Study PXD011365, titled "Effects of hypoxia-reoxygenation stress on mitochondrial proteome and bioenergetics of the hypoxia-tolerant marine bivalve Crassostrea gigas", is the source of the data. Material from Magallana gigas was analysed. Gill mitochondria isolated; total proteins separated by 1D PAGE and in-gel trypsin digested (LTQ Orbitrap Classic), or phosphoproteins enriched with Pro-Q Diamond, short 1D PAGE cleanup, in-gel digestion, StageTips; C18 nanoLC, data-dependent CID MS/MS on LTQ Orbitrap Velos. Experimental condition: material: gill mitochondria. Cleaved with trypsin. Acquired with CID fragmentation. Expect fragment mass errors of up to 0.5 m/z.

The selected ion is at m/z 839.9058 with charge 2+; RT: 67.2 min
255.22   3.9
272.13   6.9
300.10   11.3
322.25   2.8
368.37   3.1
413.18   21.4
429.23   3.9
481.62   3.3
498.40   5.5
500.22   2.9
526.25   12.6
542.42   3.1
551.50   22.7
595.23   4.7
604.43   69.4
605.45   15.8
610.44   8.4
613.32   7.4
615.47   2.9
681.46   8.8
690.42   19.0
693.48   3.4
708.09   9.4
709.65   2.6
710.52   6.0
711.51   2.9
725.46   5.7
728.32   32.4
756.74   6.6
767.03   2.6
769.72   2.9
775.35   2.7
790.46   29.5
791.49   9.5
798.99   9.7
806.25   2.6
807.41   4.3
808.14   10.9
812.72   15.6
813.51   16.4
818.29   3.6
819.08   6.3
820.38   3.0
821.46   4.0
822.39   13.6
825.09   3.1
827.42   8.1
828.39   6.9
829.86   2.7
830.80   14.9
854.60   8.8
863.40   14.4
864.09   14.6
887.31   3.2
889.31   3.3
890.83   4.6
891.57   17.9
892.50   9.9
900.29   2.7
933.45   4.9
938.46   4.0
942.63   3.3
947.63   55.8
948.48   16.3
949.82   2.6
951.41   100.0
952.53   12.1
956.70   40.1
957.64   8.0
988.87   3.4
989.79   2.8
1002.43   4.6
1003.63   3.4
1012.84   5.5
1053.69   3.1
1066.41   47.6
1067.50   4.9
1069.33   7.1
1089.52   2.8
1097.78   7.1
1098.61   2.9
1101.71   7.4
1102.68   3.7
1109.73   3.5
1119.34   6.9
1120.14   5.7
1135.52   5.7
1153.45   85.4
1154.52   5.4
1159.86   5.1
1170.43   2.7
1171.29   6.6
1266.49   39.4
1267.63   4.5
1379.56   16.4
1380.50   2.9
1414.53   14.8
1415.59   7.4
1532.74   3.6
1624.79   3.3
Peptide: WLLLSDPEDTM(+15.99)SGAK, probability 99%
Formula: C73H115N17O26S | Explained intensity: 42% | Precursor neutral mass: 1677.797 Da | Order not shown by the fragments: W1-L2, P7-D9, M11-A14
What each peak is: y9 = 951.41, y11 = 1153.45, y10 = 1066.41, y12 = 1266.49, b6 = 728.32, b3 = 413.18, y13++ = 690.42, y13 = 1379.56, p-H2O++ = 830.80, b4 = 526.25, y9 iso1 = 952.53, b2 = 300.10, y13-H2O++ = 681.46, b5 = 613.32, b9 = 1069.33, a2 = 272.13, y11 iso1 = 1154.52, y10 iso1 = 1067.50, b5-H2O = 595.23, y12 iso1 = 1267.63, b7-H2O = 807.41, b14 = 1532.74, y13 iso1 = 1380.50, b10 = 1170.43